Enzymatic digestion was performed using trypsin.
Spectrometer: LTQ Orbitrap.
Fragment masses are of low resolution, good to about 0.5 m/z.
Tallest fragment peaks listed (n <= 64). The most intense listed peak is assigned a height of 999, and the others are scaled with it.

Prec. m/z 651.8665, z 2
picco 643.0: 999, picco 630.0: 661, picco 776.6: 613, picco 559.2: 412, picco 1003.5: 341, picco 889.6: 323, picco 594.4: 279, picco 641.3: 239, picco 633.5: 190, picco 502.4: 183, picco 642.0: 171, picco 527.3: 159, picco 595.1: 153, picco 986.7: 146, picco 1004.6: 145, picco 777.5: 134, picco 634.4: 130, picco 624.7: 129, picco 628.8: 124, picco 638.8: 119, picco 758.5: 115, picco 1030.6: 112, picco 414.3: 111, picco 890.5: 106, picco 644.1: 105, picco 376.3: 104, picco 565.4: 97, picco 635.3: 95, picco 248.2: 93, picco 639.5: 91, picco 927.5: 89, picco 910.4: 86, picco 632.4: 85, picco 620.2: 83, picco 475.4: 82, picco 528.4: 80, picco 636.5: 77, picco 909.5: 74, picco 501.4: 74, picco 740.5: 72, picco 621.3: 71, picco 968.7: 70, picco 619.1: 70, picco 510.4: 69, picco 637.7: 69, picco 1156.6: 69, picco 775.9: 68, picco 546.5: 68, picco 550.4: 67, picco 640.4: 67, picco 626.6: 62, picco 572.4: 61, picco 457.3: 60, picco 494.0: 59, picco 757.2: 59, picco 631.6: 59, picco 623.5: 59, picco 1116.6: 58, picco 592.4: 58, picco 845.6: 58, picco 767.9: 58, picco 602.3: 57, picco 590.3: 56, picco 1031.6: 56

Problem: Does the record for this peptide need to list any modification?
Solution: Modifications to report: none.

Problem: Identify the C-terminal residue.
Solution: Lysine (K).

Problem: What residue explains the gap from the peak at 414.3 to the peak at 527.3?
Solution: Spacing 113.0 -> leucine or isoleucine (L/I), residue mass 113.1.

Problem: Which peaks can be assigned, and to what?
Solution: y2 (248.2), y3 (376.3), b4 (414.3), y4-H2O (457.3), y4 (475.4), y9++ (502.4), b5-NH3 (510.4), b5 (527.3), y5 (546.5), y10++ (559.2), y11++ (594.4), p-H2O++ (643.0), b7-NH3 (740.5), y7-H2O (758.5), y7 (776.6), y7 13C (777.5), y8 (889.6), y8 13C (890.5), b9-H2O (909.5), b9-NH3 (910.4), b9 (927.5), y9-NH3 (986.7), y9 (1003.5), y9 13C (1004.6), y10 (1116.6), b11 (1156.6)

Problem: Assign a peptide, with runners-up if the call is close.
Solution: DALNIETAVKTK, very high, 99%

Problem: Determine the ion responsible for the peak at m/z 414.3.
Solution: The ion b4 gives the peak at m/z 414.3; it corresponds to the first 4 residues (DALN), charge 1+.

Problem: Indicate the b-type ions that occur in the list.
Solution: b4, b5, b9 and b11.

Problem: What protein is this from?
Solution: Annexin A2 (Anxa2, P07356), residues 38 to 49.